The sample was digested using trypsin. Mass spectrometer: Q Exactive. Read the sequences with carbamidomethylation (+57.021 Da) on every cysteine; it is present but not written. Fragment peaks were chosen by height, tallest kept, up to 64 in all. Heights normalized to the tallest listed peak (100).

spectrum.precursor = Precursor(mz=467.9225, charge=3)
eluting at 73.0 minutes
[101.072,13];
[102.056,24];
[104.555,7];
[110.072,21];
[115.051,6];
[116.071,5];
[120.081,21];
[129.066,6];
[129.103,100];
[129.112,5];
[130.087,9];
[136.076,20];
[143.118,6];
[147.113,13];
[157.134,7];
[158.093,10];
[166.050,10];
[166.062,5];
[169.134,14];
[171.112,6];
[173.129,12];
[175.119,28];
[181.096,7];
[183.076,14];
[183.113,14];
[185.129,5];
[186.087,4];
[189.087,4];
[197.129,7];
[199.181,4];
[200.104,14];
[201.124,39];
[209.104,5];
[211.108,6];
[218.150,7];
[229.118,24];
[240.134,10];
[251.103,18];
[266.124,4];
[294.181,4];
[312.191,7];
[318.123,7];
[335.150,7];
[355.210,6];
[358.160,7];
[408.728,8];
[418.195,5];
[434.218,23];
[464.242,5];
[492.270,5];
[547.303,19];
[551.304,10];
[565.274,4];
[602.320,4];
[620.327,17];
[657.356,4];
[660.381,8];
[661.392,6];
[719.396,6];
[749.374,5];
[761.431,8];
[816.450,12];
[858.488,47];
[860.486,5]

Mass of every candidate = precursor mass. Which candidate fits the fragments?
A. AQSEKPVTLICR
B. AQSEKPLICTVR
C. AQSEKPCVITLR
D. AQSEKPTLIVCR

The answer is D. How many b and y ions match? 5 for A, 4 for B, 4 for C and 8 for D.

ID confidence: 99%
Peaks accounted for:
* 175.119 = y1
* 335.150 = y2
* 434.218 = y3
* 547.303 = y4
* 660.381 = y5
* 761.431 = y6
* 858.488 = y7
* 200.104 = b2
* 158.093 = y1-NH3
* 318.123 = y2-NH3
* 183.076 = b2-NH3
* 294.181 = int. PTL-H2O
* 312.191 = int. PTL
* 101.072 = imm(Q)
* 102.056 = imm(E)
* 129.112 = imm(R)